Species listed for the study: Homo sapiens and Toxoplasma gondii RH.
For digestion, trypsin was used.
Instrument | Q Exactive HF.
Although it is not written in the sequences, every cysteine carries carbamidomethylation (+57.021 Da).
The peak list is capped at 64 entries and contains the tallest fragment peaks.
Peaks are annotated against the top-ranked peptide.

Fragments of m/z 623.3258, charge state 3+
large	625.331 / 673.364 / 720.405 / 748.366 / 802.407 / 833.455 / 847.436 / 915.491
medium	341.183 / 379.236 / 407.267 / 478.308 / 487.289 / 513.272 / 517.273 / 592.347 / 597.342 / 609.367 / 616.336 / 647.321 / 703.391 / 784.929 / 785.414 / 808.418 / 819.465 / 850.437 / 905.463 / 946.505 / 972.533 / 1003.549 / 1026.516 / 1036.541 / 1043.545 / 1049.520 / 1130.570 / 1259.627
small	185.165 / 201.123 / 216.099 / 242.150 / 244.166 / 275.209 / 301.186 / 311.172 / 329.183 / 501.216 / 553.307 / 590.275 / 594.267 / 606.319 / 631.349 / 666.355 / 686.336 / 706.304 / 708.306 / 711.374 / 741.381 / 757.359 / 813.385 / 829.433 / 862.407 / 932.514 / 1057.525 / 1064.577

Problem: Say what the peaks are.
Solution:
y2: 275.209
y4: 487.289
y5: 647.321
y6: 748.366
y7: 847.436
y8: 946.505
y14²⁺: 784.929
y15²⁺: 833.455
y7-H2O: 829.433
internal PDK: 341.183
internal PPLV: 407.267
internal CPDK: 501.216
internal PPLVAN: 592.347

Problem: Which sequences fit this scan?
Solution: SDPPLVANQVVTCPDKK
ID confidence: 99%
Lower-ranked matches: none in contention

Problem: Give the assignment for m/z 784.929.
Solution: The ion observed at m/z 784.929 is y14²⁺. It represents the last 14 residues (PLVANQVVTCPDKK), charge 2+.

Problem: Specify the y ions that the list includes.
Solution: y2, y4, y5, y6, y7, y8, y14 and y15.

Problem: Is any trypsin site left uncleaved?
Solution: Yes; the enzyme missed 1, after K16.

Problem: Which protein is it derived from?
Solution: Major surface antigen p30 (P13664, Toxoplasma gondii), residues 48 to 64; it is shared, with other genes numbering 5.